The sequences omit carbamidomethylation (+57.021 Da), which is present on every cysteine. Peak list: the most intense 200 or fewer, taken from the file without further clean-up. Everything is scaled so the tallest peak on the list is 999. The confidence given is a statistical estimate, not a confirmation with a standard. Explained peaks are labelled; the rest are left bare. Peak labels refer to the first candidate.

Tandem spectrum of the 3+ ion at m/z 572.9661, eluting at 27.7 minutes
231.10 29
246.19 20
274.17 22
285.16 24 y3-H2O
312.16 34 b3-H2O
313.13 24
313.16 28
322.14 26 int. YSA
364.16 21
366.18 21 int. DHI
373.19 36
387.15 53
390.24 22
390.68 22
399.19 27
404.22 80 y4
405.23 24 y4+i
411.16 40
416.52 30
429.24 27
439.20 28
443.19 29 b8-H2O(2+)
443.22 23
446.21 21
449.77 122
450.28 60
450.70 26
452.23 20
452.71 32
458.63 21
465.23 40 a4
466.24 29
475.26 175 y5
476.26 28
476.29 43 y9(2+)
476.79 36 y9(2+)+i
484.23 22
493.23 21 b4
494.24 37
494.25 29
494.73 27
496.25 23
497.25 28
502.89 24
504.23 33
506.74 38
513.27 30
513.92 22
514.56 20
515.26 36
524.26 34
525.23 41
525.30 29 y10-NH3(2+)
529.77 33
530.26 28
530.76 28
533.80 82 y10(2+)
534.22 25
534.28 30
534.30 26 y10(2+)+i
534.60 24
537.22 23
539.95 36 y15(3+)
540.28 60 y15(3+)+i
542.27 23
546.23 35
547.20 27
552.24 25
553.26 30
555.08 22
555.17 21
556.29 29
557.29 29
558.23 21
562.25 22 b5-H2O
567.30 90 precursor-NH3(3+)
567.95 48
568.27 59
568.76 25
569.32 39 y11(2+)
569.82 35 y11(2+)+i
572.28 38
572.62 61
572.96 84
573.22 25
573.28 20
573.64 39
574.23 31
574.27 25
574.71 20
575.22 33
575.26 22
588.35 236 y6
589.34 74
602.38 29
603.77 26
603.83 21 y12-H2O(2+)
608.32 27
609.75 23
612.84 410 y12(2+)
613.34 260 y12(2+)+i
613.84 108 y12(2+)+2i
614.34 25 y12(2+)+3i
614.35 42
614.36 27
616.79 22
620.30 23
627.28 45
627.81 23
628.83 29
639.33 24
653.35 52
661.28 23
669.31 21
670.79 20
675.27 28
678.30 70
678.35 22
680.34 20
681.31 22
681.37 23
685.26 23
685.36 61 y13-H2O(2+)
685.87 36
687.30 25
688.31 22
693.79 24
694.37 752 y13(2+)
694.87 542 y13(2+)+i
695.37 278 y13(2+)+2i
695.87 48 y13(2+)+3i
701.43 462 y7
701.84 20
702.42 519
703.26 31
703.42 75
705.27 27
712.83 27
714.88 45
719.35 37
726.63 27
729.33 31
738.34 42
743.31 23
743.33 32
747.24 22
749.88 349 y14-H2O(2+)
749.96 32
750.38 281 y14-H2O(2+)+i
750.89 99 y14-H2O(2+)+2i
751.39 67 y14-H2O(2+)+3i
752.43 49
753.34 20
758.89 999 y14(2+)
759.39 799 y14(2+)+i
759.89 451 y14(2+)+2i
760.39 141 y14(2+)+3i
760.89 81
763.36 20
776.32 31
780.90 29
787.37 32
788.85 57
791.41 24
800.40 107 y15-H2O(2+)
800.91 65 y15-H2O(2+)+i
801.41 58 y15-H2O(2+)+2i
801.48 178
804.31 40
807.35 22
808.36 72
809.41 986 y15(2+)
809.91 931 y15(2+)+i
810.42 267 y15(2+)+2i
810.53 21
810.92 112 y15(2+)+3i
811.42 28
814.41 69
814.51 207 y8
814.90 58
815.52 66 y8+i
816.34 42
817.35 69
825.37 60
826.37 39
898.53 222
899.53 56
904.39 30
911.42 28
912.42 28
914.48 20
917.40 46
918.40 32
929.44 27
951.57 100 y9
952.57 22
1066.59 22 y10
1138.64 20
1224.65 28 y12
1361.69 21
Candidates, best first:
  VTEYSADHIIIATGAR, high
Mods: none | Calculated monoisotopic mass: 1715.8842 Da | Precursor error: -4.5 ppm | Residues whose order the peaks leave open: T13-R16

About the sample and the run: The biological material was derived from Flavobacterium sp. F52. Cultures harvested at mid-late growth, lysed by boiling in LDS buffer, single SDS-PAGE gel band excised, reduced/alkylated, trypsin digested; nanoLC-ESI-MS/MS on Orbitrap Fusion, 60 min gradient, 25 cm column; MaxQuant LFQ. Recorded for this sample: material: whole cells; medium: minimal A medium with glucose. Enzyme: trypsin. Acquisition instrument: Orbitrap Fusion.